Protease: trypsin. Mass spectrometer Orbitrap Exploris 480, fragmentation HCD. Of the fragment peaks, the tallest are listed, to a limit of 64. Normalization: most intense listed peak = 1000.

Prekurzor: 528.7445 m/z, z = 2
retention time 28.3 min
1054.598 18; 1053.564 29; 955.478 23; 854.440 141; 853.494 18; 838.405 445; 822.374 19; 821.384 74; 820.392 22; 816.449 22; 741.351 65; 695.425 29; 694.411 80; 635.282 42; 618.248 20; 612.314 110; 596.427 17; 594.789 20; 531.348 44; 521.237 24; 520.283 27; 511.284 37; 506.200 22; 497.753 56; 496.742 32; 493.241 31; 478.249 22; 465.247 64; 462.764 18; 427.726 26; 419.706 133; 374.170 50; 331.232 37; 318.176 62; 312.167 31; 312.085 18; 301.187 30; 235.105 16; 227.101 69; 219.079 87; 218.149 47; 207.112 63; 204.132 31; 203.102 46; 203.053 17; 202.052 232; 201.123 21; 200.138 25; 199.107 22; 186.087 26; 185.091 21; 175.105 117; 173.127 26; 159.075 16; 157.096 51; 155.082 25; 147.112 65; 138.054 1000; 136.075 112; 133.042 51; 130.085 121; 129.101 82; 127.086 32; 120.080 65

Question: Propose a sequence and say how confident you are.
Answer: AM[Oxidation]PEFFNGK - 99%

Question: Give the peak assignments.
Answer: 120.080 = Imm-F, 129.101 = y1-H2O+, 130.085 = y1-NH3+, 147.112 = y1+, 155.082 = b2-CH4SO+, 204.132 = y2+, 219.079 = b2+, 318.176 = y3+, 374.170 = int PEF, 419.706 = y7++, 465.247 = y4+, 496.742 = precursor-CH4SO++, 521.237 = int PEFF, 612.314 = y5+, 635.282 = int PEFFN, 741.351 = y6+, 820.392 = y7-H2O+, 821.384 = y7-NH3+, 838.405 = y7+

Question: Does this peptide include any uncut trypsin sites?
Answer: No site was missed.